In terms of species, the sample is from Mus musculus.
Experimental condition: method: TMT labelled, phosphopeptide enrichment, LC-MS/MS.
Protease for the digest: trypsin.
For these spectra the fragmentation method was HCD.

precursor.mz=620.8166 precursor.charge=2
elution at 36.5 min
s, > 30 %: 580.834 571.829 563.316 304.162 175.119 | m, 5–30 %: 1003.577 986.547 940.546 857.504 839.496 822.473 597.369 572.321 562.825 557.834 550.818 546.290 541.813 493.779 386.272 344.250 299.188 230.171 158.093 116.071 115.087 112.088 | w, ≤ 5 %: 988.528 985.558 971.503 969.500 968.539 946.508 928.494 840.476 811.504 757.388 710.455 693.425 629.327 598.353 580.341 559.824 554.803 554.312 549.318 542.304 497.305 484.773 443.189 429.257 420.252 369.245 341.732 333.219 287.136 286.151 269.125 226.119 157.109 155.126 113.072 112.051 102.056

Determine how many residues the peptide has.
7 residues in total.

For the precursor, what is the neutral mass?
1239.619 Da, obtained as 2 × (m/z − 1.00728).

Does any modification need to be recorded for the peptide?
Yes, it is modified: a TMT 6/10/11-plex tag on the N-terminus and phosphorylation on T3.

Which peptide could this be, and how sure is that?
[TMT6plex]-RQT[Phospho]IEER
Probability correct: 99%
Alternatives: none

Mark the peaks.
m/z 175.119: y1+
m/z 304.162: y2+
m/z 546.290: y4+
m/z 386.272: b1+
m/z 157.109: y1-H2O+
m/z 158.093: y1-NH3+
m/z 286.151: y2-H2O+
m/z 287.136: y2-NH3+
m/z 629.327: y5-H3PO4+
m/z 757.388: y6-H3PO4+
m/z 497.305: b2-NH3+
m/z 597.369: b3-H3PO4+
m/z 710.455: b4-H3PO4+
m/z 839.496: b5-H3PO4+
m/z 420.252: b5-H3PO4++
m/z 968.539: b6-H3PO4+
m/z 484.773: b6-H3PO4++
m/z 571.829: precursor-H3PO4++
m/z 102.056: imm(E)
m/z 112.088: imm(R-NH3)
m/z 230.171: cleaved tag